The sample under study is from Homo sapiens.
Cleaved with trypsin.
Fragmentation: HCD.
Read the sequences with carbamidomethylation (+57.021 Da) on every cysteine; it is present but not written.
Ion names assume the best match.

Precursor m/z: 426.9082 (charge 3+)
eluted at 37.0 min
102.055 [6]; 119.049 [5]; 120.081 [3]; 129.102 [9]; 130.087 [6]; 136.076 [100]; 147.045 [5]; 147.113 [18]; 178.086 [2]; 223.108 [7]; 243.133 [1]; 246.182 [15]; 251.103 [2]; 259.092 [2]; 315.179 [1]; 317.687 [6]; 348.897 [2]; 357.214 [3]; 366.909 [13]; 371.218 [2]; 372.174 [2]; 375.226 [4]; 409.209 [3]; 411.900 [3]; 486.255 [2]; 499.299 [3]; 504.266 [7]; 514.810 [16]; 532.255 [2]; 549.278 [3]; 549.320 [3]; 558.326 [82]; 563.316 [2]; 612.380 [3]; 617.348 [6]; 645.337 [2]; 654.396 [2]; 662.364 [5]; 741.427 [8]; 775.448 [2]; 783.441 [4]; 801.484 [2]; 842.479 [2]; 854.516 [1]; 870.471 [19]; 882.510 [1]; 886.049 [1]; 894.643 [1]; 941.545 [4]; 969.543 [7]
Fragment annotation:
147.113,y1
246.182,y2
375.226,y3
504.266,y4
617.348,y5
514.810,y9^2+
558.326,y10^2+
251.103,b2
549.278,b5
662.364,b6
775.448,b7
129.102,y1-18
130.087,y1-17
357.214,y3-18
486.255,y4-18
549.320,y10-18^2+
532.255,b5-17
645.337,b6-17
223.108,a2
243.133,internal-LE
259.092,internal-EE
315.179,internal-SAR
372.174,internal-LEE
102.055,imm E
136.076,imm Y
Peptide: YSARALLEEVK
Confidence: 99%
Not ruled out: none found
Formula: C57H95N15O18; Error: +3.8 ppm; Explained intensity: 75%; From protein: KIF-binding protein (KIFBP, Q96EK5); Location: 37-47; Residues whose order the peaks leave open: A3-A5